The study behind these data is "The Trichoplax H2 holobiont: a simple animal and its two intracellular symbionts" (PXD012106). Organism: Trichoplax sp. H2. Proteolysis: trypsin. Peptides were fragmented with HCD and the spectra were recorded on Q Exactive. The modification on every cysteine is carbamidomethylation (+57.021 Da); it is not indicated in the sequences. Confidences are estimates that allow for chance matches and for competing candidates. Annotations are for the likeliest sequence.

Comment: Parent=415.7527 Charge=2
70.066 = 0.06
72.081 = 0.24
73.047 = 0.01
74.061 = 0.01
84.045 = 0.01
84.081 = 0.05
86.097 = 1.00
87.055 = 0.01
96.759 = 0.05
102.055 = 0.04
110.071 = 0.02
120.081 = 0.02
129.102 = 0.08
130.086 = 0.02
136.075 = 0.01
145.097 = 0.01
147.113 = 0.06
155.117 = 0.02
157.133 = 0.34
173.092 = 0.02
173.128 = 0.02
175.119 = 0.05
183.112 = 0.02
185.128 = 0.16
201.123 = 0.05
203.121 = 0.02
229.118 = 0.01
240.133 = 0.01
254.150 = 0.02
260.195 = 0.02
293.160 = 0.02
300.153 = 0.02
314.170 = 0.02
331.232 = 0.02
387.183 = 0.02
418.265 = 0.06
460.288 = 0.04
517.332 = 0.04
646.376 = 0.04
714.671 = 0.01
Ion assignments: immonium L/I = 86.10; a2 = 157.13; immonium V = 72.08; b2 = 185.13; y1-H2O = 129.10; y4 = 418.27; y1 = 147.11; immonium K-NH3 = 84.08; y4-NH3(2+) = 201.12; y5 = 517.33; y6 = 646.38; immonium E = 102.06; y2 = 260.20; y3 = 331.23; y1-NH3 = 130.09; b3 = 314.17; int. AEVS = 387.18; int. AEV = 300.15; int. EV = 229.12; immonium E-H2O = 84.05
Rank 1: LAEVSALK - 0.99
Modified residues: none
Molecular formula: C37H67N9O12
Calculated monoisotopic mass: 829.4909 Da
Error: -0.1 ppm
Bond coverage: 6 of 7
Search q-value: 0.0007
Protein: Alpha-actinin (TRIADDRAFT_37811, B3S0V2)
Precursor neutral mass: 829.491 Da
Stretches of unproven order: L1-A2